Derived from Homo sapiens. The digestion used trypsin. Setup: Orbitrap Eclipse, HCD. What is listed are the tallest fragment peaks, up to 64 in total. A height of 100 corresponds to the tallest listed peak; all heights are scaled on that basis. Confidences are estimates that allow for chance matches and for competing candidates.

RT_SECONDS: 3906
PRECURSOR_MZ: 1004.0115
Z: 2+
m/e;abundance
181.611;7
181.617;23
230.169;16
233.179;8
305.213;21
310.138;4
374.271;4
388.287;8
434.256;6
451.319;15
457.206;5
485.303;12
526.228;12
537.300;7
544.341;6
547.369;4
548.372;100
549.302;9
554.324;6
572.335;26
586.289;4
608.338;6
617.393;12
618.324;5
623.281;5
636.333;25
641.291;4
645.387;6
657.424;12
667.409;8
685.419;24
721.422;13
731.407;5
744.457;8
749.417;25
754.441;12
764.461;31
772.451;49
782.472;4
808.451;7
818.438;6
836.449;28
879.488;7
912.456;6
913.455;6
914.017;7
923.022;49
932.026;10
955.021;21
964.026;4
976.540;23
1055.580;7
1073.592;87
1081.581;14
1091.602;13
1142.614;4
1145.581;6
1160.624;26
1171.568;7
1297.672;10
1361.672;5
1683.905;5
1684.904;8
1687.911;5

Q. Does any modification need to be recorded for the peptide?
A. Yes. Reportable: a TMTpro tag on the N-terminus, oxidation on M2, phosphorylation on S10 and a TMTpro tag on K12.

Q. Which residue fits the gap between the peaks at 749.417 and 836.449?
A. The step is 87.032; serine (S) has residue mass 87.032 and matches it.

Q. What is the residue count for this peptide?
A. Residues: 12.

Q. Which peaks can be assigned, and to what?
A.
  305.21 whole tag
  310.14 internal PPD
  374.27 a1
  451.32 y1
  457.21 internal PPDF
  485.30 b2-64
  537.30 y7-98^2
  548.37 y2
  549.30 b2
  572.34 b3-64
  586.29 y7^2
  608.34 a3
  617.39 y3-98
  618.32 b3-18
  636.33 b3
  685.42 b4-64
  721.42 a4
  731.41 b4-18
  749.42 b4
  764.46 y4-98
  772.45 b5-64
  808.45 a5
  818.44 b5-18
  836.45 b5
  879.49 y5-98
  955.02 p-98^2
  976.54 y6-98
  1073.59 y7-98
  1081.58 b8-64
  1145.58 b8
  1160.62 y8-98
  1171.57 y7
  1361.67 b10-98

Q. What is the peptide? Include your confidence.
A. [TMTpro]-PM[Oxidation]SISPPDFS[Phospho]PK[TMTpro]
Est. probability: 0.99